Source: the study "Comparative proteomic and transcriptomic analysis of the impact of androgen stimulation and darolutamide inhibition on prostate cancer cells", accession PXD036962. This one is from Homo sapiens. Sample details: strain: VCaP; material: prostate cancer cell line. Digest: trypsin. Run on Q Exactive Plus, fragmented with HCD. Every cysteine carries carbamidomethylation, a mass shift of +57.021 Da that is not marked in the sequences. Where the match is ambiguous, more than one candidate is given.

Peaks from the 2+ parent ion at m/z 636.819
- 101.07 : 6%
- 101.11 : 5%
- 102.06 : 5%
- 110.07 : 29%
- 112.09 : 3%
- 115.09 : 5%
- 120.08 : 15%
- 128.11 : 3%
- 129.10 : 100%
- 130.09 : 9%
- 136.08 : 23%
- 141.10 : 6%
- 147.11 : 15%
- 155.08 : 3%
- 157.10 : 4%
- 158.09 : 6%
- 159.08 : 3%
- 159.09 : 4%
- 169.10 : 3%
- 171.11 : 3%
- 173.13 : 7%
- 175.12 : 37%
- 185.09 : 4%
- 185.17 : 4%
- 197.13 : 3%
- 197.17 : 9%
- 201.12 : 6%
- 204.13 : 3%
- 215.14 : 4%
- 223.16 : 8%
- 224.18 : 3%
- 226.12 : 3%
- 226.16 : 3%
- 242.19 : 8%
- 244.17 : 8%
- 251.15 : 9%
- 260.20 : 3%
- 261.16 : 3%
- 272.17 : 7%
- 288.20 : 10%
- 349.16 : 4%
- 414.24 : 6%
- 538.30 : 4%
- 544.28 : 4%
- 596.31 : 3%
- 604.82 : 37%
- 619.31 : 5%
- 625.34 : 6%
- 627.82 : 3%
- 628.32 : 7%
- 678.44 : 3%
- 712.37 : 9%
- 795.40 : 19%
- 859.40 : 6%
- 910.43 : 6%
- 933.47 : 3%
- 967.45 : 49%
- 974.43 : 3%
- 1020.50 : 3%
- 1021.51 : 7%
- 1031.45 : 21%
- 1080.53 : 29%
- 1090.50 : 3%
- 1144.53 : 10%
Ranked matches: {"KLGDM(ox)SSYSIR": "secure, 99%"}
Modified residues: oxidation on M5
Theoretical neutral mass: 1271.6180 Da
Intensity explained: 43%
Bonds covered: 9 of 10
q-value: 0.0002
Protein match: Isoform 4 of Tumor protein D54 (TPD52L2, O43399-4)
Position in protein: 134-144
Organism: Homo sapiens
Measured neutral mass: 1271.623 Da
Order not shown by the fragments: Y8-S9
Peak annotations: y9-CH4SO = 967.45, y1 = 175.12, y10-CH4SO = 1080.53, imm. Y = 136.08, y9 = 1031.45, y7-CH4SO = 795.40, y10 = 1144.53, y2 = 288.20, y6 = 712.37, b2 = 242.19, prec-NH3++ = 628.32, b4 = 414.24, y1-NH3 = 158.09, y8-CH4SO = 910.43, y5 = 625.34, y7 = 859.40, a1 = 101.11, y4 = 538.30, prec-H2O++ = 627.82, b2-H2O = 224.18, y8 = 974.43, imm. R-NH3 = 112.09